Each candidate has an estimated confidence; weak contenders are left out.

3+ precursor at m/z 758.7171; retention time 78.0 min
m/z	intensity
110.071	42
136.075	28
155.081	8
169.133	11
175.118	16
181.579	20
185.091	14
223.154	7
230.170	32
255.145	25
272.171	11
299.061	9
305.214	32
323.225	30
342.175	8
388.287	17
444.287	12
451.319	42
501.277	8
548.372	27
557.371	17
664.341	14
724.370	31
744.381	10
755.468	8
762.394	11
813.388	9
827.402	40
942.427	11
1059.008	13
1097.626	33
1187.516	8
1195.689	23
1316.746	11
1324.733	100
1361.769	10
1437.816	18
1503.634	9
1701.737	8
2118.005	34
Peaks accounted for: immonium Y (136.075), y1 (175.118), y2-NH3 (255.145), y2 (272.171), whole tag (305.214), y3-NH3 (342.175), y5 (501.277), b2-NH3 (557.371), y6 (664.341), b10++ (724.370), b4-NH3 (755.468), y7 (827.402), y8 (942.427), y10 (1187.516)
Best candidate: [TMTpro]-RLPTPSMMNDYYAASPR
Estimated probability: 0.90
Modifications: a TMTpro tag on the N-terminus | Monoisotopic mass: 2273.1257 Da | Error: +1.6 ppm | Bond coverage: 7 of 16 | Order not shown by the fragments: R1-M7, M8-N9, A13-S15

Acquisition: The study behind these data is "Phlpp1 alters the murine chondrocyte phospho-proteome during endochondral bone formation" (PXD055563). The origin of the sample is Mus musculus. Recorded for this sample: material: chondrocytes; extract: total protein (unenriched); fraction: 09. Cleavage enzyme: trypsin. Spectrometer: Orbitrap Fusion Lumos.